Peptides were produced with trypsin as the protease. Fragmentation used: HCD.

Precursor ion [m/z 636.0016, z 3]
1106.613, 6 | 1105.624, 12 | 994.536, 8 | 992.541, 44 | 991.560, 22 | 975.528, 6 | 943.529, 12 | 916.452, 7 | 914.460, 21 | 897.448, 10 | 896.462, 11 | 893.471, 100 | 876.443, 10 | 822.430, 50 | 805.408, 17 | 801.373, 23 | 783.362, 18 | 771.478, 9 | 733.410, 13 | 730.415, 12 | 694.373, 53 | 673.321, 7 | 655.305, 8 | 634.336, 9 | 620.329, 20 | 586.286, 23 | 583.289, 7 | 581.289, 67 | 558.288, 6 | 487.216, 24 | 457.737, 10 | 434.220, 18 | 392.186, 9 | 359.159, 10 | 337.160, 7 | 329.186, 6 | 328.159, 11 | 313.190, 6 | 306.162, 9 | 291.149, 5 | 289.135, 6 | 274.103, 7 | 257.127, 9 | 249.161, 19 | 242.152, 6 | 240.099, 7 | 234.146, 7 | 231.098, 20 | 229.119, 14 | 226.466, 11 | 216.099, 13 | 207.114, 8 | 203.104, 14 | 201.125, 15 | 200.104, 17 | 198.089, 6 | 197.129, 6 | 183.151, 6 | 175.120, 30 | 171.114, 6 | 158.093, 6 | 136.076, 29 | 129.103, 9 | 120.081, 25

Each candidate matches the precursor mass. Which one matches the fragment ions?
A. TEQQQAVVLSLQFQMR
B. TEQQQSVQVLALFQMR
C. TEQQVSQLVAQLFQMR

Answer C: TEQQVSQLVAQLFQMR. In terms of matched b and y ions, the counts are 9 for A, 11 for B and 17 for C.

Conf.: firm, 99%
Explained peaks:
imm. F	120.081
y_1-17	158.093
int VA	171.114
y_1	175.120
int SQ-18	198.089
int AQ	200.104
a_2	203.104
int SQ	216.099
b_2	231.098
int QL	242.152
int QQ	257.127
y_2-17	289.135
y_4^2	291.149
y_2	306.162
int AQL	313.190
int SQL	329.186
b_3	359.159
y_3	434.220
b_4	487.216
a_5	558.288
y_4	581.289
b_5	586.286
b_6-18	655.305
b_6	673.321
y_5	694.373
b_7-18	783.362
b_7	801.373
y_6-17	805.408
y_6	822.430
y_7-17	876.443
y_7	893.471
b_8	914.460
y_8	992.541
y_9	1105.624